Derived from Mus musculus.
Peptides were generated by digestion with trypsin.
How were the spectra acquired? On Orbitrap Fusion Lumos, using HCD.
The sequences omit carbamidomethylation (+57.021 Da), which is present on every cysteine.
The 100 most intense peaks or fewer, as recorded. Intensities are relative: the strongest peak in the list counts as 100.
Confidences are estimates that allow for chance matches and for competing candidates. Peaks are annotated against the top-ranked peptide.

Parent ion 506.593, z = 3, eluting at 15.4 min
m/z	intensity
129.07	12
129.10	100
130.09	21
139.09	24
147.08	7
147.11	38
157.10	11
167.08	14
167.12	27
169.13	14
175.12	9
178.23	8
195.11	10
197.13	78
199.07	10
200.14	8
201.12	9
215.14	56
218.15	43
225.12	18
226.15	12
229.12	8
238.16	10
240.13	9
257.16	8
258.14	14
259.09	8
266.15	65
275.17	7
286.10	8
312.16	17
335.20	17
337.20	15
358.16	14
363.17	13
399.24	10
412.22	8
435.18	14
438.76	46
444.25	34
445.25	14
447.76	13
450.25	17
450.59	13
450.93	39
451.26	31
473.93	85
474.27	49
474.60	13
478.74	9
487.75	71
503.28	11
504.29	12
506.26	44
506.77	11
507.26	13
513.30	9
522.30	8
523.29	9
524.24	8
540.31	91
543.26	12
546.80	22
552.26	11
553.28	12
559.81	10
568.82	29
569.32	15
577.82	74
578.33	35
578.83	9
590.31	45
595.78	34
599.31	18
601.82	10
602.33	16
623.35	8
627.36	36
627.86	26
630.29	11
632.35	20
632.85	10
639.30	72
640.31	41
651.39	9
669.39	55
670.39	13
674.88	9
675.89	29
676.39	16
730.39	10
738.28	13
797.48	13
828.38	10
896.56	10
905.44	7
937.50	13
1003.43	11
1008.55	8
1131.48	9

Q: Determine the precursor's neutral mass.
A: A neutral mass of 1516.757 Da follows from (m/z − 1.00728) × 3.

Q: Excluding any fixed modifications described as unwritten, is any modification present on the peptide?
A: Yes, the peptide is modified: phosphorylation on S1.

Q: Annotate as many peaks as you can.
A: y1 at 147.11, y2 at 218.15, y4 at 444.25, y6 at 669.39, y6++ at 335.20, y7 at 797.48, y7++ at 399.24, y8 at 896.56, y9++ at 513.30, y10++ at 577.82, y11++ at 627.36, y12++ at 675.89, y12+++ at 450.93, y1-H2O at 129.10, y1-NH3 at 130.09, y2-H2O at 200.14, y2-NH3 at 201.12, y6-H2O at 651.39, y9-H2O++ at 504.29, y10-H2O++ at 568.82, b2-H3PO4 at 167.08, b3-H3PO4 at 266.15, b11-H3PO4++ at 601.82, precursor-H3PO4+++ at 473.93, int VEE at 358.16, int PKPEA at 523.29, y4 isotope at 445.25, y12+++ isotope at 451.26, precursor-H3PO4+++ isotope at 474.27, precursor-H3PO4+++ 2nd isotope at 474.60, y10-H2O++ isotope at 569.32, y10++ isotope at 578.33, y10++ 2nd isotope at 578.83, y11++ isotope at 627.86, y6 isotope at 670.39, y12++ isotope at 676.39

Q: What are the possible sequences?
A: S[Phospho]PVEEVKPKPEAK
Reliability: 99%